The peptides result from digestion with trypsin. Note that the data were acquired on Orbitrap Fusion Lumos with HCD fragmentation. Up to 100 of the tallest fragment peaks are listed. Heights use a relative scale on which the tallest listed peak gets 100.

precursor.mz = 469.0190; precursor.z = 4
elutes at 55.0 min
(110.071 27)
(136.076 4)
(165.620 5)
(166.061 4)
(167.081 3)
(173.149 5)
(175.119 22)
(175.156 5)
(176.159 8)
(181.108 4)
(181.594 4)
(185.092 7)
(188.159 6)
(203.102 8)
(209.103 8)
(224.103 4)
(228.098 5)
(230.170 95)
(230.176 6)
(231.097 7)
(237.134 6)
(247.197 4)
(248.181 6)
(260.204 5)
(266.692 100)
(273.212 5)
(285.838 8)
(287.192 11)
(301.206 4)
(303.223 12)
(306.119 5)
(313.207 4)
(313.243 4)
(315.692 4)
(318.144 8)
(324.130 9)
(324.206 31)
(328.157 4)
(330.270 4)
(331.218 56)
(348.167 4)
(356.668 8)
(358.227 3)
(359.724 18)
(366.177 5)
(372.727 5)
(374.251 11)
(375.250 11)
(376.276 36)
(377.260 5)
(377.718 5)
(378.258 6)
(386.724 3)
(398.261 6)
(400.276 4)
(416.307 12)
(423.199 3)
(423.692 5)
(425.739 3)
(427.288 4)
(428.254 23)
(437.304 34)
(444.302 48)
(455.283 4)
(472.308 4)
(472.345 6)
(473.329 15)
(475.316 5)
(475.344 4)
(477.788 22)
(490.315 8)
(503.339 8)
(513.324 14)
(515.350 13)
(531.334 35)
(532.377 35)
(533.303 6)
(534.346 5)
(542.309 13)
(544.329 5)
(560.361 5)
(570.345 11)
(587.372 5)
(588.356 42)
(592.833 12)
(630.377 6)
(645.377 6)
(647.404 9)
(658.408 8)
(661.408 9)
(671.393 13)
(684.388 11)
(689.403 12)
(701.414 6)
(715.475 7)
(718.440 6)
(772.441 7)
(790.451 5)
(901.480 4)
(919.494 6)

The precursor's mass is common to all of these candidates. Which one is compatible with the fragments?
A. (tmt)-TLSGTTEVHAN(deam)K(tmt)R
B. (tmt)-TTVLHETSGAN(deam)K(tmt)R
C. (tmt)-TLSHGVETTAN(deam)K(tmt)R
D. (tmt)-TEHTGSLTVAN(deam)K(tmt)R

Candidate A. For the b and y ions, the match counts are 19 for A, 9 for B, 10 for C and 9 for D.

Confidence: high
Peak identities: Imm-H 110.071, y1 175.119, internal HA-CO 181.108, internal TT-H2O 185.092, internal TT 203.102, internal HA 209.103, intact tag 230.170, internal TE 231.097, internal VH 237.134, y2++ 266.692, y5+++ 285.838, a1 303.223, y3-NH3++ 315.692, internal HAN(deam) 324.130, y3++ 324.206, b1 331.218, internal EVH-H2O 348.167, y4++ 359.724, internal EVH 366.177, a2 416.307, internal VHAN(deam) 423.199, y5++ 428.254, b2 444.302, y6++ 477.788, a3 503.339, b3-H2O 513.324, y2-NH3 515.350, b3 531.334, y2 532.377, y7-H2O++ 533.303, y7++ 542.309, internal AN(deam)K(tmt) 544.329, a4 560.361, b4-H2O 570.345, b4 588.356, y8++ 592.833, y3-NH3 630.377, y3 647.404, a5 661.408, b5-H2O 671.393, b5 689.403, y4-NH3 701.414, y4 718.440, b6-H2O 772.441, b6 790.451, b7-H2O 901.480, b7 919.494